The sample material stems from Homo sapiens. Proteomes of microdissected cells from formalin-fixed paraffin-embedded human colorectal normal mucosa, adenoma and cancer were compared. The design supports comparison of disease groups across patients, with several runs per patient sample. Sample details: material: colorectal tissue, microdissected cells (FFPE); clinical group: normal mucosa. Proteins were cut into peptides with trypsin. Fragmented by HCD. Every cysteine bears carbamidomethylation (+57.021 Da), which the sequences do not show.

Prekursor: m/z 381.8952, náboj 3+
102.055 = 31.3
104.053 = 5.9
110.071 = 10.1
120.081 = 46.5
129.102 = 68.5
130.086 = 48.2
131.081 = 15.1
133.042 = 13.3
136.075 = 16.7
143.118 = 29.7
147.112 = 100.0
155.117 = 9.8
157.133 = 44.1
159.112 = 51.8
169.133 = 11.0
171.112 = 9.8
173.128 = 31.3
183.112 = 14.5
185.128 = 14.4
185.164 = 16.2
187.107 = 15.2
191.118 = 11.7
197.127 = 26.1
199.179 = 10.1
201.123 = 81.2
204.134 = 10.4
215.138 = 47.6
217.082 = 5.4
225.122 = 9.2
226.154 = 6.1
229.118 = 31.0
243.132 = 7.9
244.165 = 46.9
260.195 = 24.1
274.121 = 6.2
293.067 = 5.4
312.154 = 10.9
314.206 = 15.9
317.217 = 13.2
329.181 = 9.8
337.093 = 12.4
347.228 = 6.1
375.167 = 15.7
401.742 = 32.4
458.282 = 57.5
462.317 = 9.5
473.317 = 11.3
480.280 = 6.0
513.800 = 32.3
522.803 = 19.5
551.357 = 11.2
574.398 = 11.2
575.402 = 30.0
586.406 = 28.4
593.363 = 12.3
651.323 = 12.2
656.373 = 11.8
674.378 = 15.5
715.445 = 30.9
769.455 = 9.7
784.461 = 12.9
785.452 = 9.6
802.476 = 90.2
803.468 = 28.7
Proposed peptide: VELSQ(deam)LRVAK (99%)
Modifications: deamidation on Q5
Elemental formula: C50H90N14O16
Calculated monoisotopic mass: 1142.6659 Da
Protein match: Large ribosomal subunit protein uL29 (RPL35, P42766)
Taxon: Homo sapiens
Annotation:
102.055 = 31.3 [E immonium]
104.053 = 5.9 [unassigned]
110.071 = 10.1 [unassigned]
120.081 = 46.5 [unassigned]
129.102 = 68.5 [y(1)-H2O]
130.086 = 48.2 [y(1)-NH3]
131.081 = 15.1 [unassigned]
133.042 = 13.3 [unassigned]
136.075 = 16.7 [unassigned]
143.118 = 29.7 [int(VA-CO)]
147.112 = 100.0 [y(1)]
155.117 = 9.8 [unassigned]
157.133 = 44.1 [unassigned]
159.112 = 51.8 [y(3) 2+]
169.133 = 11.0 [unassigned]
171.112 = 9.8 [int(VA)]
173.128 = 31.3 [unassigned]
183.112 = 14.5 [unassigned]
185.128 = 14.4 [unassigned]
185.164 = 16.2 [unassigned]
187.107 = 15.2 [unassigned]
191.118 = 11.7 [unassigned]
197.127 = 26.1 [unassigned]
199.179 = 10.1 [unassigned]
201.123 = 81.2 [a(2)]
204.134 = 10.4 [unassigned]
215.138 = 47.6 [int(EL-CO)]
217.082 = 5.4 [int(SQ(deam))]
225.122 = 9.2 [int(EL-H2O)]
226.154 = 6.1 [unassigned]
229.118 = 31.0 [b(2)]
243.132 = 7.9 [int(EL)]
244.165 = 46.9 [unassigned]
260.195 = 24.1 [unassigned]
274.121 = 6.2 [unassigned]
293.067 = 5.4 [unassigned]
312.154 = 10.9 [unassigned]
314.206 = 15.9 [a(3)]
317.217 = 13.2 [y(3)]
329.181 = 9.8 [unassigned]
337.093 = 12.4 [unassigned]
347.228 = 6.1 [unassigned]
375.167 = 15.7 [unassigned]
401.742 = 32.4 [y(7) 2+]
458.282 = 57.5 [y(8) 2+]
462.317 = 9.5 [unassigned]
473.317 = 11.3 [y(4)]
480.280 = 6.0 [unassigned]
513.800 = 32.3 [y(9)-H2O 2+]
522.803 = 19.5 [y(9) 2+]
551.357 = 11.2 [unassigned]
574.398 = 11.2 [unassigned]
575.402 = 30.0 [unassigned]
586.406 = 28.4 [y(5)]
593.363 = 12.3 [unassigned]
651.323 = 12.2 [unassigned]
656.373 = 11.8 [unassigned]
674.378 = 15.5 [unassigned]
715.445 = 30.9 [y(6)]
769.455 = 9.7 [unassigned]
784.461 = 12.9 [y(7)-H2O]
785.452 = 9.6 [y(7)-NH3]
802.476 = 90.2 [y(7)]
803.468 = 28.7 [unassigned]